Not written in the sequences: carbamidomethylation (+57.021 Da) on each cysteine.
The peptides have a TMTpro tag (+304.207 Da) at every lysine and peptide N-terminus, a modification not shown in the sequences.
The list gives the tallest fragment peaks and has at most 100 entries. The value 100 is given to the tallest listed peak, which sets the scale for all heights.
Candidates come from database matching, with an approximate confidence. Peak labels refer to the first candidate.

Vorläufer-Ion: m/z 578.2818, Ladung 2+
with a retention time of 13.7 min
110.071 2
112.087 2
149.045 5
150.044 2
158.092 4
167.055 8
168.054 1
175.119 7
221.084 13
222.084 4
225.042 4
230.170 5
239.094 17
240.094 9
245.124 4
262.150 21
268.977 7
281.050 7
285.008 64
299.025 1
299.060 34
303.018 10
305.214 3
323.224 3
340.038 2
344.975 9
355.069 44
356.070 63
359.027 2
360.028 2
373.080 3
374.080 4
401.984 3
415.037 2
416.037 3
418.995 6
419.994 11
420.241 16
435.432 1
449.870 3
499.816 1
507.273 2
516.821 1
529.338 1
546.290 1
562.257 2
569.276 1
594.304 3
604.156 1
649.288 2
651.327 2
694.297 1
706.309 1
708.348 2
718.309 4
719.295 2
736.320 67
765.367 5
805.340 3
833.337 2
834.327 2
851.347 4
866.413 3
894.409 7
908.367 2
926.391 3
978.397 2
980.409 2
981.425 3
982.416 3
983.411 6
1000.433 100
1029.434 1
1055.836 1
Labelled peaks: 175.119 y1 +R, 262.150 y2 +S, 562.257 y6, 649.288 y7 +S, 736.320 y8 +S, 420.241 b1 +N[Deamidated], 507.273 b2 +S, 594.304 b3 +S, 651.327 b4 +G, 708.348 b5 +G, 765.367 b6 +G, 894.409 b7 +E, 158.092 y1-NH3, 245.124 y2-NH3, 718.309 y8-H2O, 719.295 y8-NH3, 866.413 a7, 569.276 precursor-H2O^2+, 112.087 imm. R-NH3, 305.214 tag ion
Top candidate: N[Deamidated]SSGGGESR
Estimated probability: 99%
Modifications: deamidation on N1 | Molecular formula: C38[13C]7H75N13[15N]2O20 | Monoisotopic mass: 1154.5488 Da | Explained intensity: 24% | Bonds covered: 8 of 8 | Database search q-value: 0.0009 | Protein: RNA-binding protein 15 (Rbm15, Q0VBL3) | Protein positions: 132-140 | Order not fixed by the main ion series: none

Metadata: The biological source of the sample is Mus musculus. Experimental condition: material: chondrocytes; extract: total protein (unenriched); fraction: 05. The proteins had been digested by trypsin. The instrument in this experiment was Orbitrap Fusion Lumos.